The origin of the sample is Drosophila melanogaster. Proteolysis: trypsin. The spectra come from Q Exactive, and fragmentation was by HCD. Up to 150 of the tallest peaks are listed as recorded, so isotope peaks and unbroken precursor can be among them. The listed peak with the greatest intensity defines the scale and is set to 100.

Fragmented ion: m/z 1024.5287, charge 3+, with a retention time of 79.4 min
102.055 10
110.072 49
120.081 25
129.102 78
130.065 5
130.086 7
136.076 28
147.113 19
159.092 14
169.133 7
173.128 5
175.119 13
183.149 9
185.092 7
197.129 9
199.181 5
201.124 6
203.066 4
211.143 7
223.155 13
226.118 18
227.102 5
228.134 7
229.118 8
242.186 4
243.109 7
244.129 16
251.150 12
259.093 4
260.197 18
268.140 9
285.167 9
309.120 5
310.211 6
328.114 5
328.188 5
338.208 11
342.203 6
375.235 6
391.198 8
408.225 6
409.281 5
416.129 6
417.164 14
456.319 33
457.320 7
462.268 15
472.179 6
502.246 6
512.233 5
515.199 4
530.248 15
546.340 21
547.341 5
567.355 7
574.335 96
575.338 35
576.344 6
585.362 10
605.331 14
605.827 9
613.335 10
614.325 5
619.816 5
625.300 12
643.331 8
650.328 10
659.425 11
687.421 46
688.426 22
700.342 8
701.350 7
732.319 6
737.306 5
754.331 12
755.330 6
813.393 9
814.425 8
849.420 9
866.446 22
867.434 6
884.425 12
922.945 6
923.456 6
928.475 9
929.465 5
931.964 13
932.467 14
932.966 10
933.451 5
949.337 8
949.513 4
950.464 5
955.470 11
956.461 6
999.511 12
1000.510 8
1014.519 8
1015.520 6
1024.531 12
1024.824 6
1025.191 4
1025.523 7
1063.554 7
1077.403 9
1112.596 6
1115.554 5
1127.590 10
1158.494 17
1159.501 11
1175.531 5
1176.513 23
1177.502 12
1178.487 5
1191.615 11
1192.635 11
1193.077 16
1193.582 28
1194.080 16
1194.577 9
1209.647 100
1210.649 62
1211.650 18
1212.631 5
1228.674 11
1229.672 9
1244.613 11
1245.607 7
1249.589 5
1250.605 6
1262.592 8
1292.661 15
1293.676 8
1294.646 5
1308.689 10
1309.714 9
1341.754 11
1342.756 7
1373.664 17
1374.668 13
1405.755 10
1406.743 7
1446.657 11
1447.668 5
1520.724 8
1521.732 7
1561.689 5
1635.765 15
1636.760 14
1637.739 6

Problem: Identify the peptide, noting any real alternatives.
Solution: [Gln->pyro-Glu]-QILVHIPDDTEEFDKVPLANNDEPVLK
Probability correct: 99%
Could also be: none

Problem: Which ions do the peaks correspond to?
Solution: 102.055 -> E immonium, 110.072 -> H immonium, 120.081 -> F immonium, 129.102 -> y1-H2O, 130.086 -> y1-NH3, 147.113 -> y1, 183.149 -> internal IP-CO, 197.129 -> a2, 211.143 -> internal IP, 223.155 -> internal HI-CO, 227.102 -> internal EP, 242.186 -> y2-H2O, 244.129 -> internal DK, 251.150 -> internal HI, 259.093 -> internal EE, 260.197 -> y2, 310.211 -> a3, 328.114 -> internal PDD, 338.208 -> b3, 391.198 -> internal FDK, 456.319 -> y4, 457.320 -> y4 M+1, 546.340 -> a5, 547.341 -> a5 M+1, 567.355 -> y5-H2O, 574.335 -> b5, 575.338 -> b5 M+1, 576.344 -> b5 M+2, 585.362 -> y5, 605.331 -> y11++, 605.827 -> y11++ M+1, 659.425 -> a6, 687.421 -> b6, 688.426 -> b6 M+1, 814.425 -> y7, 928.475 -> y8, 931.964 -> b16++, 932.467 -> b16++ M+1, 932.966 -> b16++ M+2, 999.511 -> y9, 1000.510 -> y9 M+1, 1014.519 -> b9, 1015.520 -> b9 M+1, 1024.531 -> precursor+++, 1063.554 -> b19-H2O++, 1112.596 -> y10, 1193.077 -> y21++, 1193.582 -> y21++ M+1, 1194.080 -> y21++ M+2, 1194.577 -> y21++ M+3, 1209.647 -> y11, 1210.649 -> y11 M+1, 1211.650 -> y11 M+2, 1244.613 -> b11, 1245.607 -> b11 M+1, 1373.664 -> b12, 1374.668 -> b12 M+1, 1520.724 -> b13, 1521.732 -> b13 M+1, 1635.765 -> b14, 1636.760 -> b14 M+1

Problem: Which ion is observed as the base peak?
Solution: Ion y11 is the peak at m/z 1209.647: the last 11 residues (PLANNDEPVLK), charge 1+.

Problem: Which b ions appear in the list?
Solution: b3, b5, b6, b9, b11, b12, b13, b14 and b16.

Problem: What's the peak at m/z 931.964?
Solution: Ion b16++ is the peak at m/z 931.964: the first 16 residues (QILVHIPDDTEEFDKV), charge 2+.

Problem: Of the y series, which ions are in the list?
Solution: y1, y2, y4, y5, y7, y8, y9, y10, y11 and y21.